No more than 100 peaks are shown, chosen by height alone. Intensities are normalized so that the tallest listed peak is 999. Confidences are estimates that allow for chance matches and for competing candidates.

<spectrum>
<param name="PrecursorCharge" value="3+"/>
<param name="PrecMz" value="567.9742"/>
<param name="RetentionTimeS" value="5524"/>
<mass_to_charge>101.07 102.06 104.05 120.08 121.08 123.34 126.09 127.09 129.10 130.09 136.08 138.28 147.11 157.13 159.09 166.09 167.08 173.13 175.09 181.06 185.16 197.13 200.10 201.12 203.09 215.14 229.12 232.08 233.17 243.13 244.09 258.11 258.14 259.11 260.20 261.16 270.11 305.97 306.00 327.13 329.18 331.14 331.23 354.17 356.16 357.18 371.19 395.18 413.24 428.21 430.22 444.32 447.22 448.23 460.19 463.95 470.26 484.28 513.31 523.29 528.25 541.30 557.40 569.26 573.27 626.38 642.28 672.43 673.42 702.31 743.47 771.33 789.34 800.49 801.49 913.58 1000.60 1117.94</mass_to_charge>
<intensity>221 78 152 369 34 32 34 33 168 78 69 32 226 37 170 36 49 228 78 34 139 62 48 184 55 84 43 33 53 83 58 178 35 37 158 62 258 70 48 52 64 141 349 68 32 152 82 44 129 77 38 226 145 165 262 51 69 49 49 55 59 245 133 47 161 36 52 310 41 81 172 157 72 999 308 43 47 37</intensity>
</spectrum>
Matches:
#1 MAQELESLGADIIAIK: 99%
Molecular formula: C74H128N18O25S; Calculated mass: 1700.9019 Da; Error: -0.6 ppm; Cleavages seen: 14 of 15; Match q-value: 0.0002; Organism: Clostridioides difficile; Measured neutral mass: 1700.901 Da
Fragment assignments:
y1: 147.11
y2: 260.20
y3: 331.23
y4: 444.32
y5: 557.40
y6: 672.43
y7: 743.47
y8: 800.49
y9: 913.58
y10: 1000.60
b2: 203.09
b3: 331.14
b4: 460.19
b5: 573.27
b6: 702.31
b7: 789.34
y1-H2O: 129.10
y1-NH3: 130.09
b7-H2O: 771.33
a2: 175.09
int(SL-CO): 173.13
int(AQ): 200.10
int(SL): 201.12
int(EL-CO): 215.14
int(DI): 229.12
int(EL): 243.13
int(GAD): 244.09
int(QE): 258.11
int(SLG): 258.14
int(SLGA): 329.18
int(LGAD): 357.18
int(QEL): 371.19
int(ADII): 413.24
Imm-Q: 101.07
Imm-E: 102.06
Imm-M: 104.05
int(QE) 13C: 259.11
y8 13C: 801.49

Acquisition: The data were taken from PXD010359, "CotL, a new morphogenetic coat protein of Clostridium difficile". Biological source: Clostridioides difficile 630. Conditions of this sample: strain: 630; material: spores; extract: total spore proteins, urea 8 M. The protease here was trypsin. MS instrument: Q Exactive HF | fragmentation: HCD.